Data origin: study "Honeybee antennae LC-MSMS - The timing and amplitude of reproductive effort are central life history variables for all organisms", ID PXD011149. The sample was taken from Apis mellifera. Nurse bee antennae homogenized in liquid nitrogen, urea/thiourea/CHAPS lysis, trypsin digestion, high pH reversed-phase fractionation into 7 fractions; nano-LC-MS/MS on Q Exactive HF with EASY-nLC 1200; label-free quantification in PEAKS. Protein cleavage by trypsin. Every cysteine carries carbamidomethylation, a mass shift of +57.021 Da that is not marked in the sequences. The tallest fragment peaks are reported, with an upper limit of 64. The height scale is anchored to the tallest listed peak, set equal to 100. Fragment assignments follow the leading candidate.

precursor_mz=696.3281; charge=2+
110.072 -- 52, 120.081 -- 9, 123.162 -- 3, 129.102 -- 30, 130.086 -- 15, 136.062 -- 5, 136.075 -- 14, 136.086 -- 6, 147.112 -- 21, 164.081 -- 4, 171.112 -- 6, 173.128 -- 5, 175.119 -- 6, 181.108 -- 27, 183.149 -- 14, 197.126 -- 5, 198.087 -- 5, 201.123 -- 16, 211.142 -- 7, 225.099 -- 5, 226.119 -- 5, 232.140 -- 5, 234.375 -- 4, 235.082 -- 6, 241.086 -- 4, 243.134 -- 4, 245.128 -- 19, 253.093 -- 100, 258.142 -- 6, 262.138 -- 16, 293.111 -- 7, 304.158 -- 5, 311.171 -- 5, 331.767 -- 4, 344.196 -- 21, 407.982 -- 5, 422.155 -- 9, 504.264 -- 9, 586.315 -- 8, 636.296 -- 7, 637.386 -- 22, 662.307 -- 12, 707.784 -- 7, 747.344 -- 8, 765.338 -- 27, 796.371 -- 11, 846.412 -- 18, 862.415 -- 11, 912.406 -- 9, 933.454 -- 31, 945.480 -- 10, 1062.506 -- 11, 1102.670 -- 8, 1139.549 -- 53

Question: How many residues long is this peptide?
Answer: Residue count: 11.

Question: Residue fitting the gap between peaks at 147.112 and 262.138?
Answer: The two peaks differ by 115.026; this matches aspartate (D), residue mass 115.027.

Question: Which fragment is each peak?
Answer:
147.112,y1 +K
262.138,y2 +D
504.264,y4 +EI
796.371,y6 +YE
1139.549,y9 +PFV
253.093,b2 +HD
129.102,y1-H2O
130.086,y1-NH3
235.082,b2-H2O
225.099,a2
243.134,EI internal
245.128,PF internal
293.111,YE internal
344.196,PFV internal
422.155,YEE internal
636.296,PFVYE internal
765.338,PFVYEE internal
110.072,immonium H
120.081,immonium F
136.075,immonium Y

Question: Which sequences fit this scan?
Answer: HDPFVYEEIDK (confidence 0.99)

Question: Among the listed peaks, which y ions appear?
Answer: y1, y2, y4, y6 and y9.